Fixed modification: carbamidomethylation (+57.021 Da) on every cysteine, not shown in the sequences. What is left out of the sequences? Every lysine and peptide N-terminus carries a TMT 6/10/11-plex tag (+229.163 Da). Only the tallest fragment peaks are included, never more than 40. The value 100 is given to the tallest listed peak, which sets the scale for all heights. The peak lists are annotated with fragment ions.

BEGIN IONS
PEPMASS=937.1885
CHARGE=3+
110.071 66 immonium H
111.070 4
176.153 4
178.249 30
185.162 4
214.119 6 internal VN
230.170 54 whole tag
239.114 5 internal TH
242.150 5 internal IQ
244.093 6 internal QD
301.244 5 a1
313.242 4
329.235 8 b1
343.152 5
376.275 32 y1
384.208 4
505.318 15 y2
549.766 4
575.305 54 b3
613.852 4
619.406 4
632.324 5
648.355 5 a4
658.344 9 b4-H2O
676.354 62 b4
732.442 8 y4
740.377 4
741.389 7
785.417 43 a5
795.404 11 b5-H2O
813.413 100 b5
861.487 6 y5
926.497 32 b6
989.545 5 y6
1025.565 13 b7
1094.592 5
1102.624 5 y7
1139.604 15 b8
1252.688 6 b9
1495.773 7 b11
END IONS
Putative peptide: VMDTHLVNIQDVILQENLEK [very high, 99%]
Mods: only the fixed ones; Formula: C118[13C]8H211N29[15N]2O38S; Monoisotopic mass: 2808.5461 Da; Precursor error: -0.9 ppm; Cleavages seen: 15 of 19; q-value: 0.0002; Protein match: TBC1 domain family member 5 (TBC1D5, Q92609); Residues: 612-631; Protein's organism: Homo sapiens; Observed mass: 2808.544 Da

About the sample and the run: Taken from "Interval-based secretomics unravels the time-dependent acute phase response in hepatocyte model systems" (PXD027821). In terms of species, the sample is from Homo sapiens. Sample conditions: material: secretome (cell culture supernatant). Enzyme: trypsin. Instrument of acquisition: Q Exactive.